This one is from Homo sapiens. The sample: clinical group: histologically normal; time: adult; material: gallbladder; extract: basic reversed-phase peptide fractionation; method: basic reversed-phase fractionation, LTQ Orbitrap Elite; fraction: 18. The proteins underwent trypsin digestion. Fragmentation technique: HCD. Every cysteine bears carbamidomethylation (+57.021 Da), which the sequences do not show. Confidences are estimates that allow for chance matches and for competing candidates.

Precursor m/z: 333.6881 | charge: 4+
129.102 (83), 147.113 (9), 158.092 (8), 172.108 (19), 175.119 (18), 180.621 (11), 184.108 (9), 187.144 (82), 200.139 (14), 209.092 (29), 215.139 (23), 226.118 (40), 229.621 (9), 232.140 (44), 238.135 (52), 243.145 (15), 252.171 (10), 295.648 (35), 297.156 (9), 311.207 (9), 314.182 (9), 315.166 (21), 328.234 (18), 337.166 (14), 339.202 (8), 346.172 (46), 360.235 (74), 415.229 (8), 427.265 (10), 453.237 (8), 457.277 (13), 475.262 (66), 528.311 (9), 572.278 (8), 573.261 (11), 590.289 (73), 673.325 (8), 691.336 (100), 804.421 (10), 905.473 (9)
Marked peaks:
175.119	y(1)
232.140	y(2)
360.235	y(3)
180.621	y(3)(2+)
475.262	y(4)
238.135	y(4)(2+)
590.289	y(5)
295.648	y(5)(2+)
691.336	y(6)
346.172	y(6)(2+)
804.421	y(7)
905.473	y(8)
453.237	y(8)(2+)
314.182	b(3)
427.265	b(4)
528.311	b(5)
172.108	y(3)-17(2+)
229.621	y(4)-17(2+)
572.278	y(5)-18
573.261	y(5)-17
673.325	y(6)-18
337.166	y(6)-18(2+)
297.156	b(3)-17
158.092	a(2)
187.144	internal IT-28
215.139	internal IT
243.145	internal NK
457.277	internal NKIT
Best match: ANKITITN[Deamidated]DKGR
Confidence: high
Chemical formula: C55H98N18O20
Monoisotopic mass: 1330.7205 Da
Share of listed intensity explained: 75%
Backbone bonds with an ion: 9 of 11
Neutral mass: 1330.723 Da
Order not shown by the fragments: A1-K3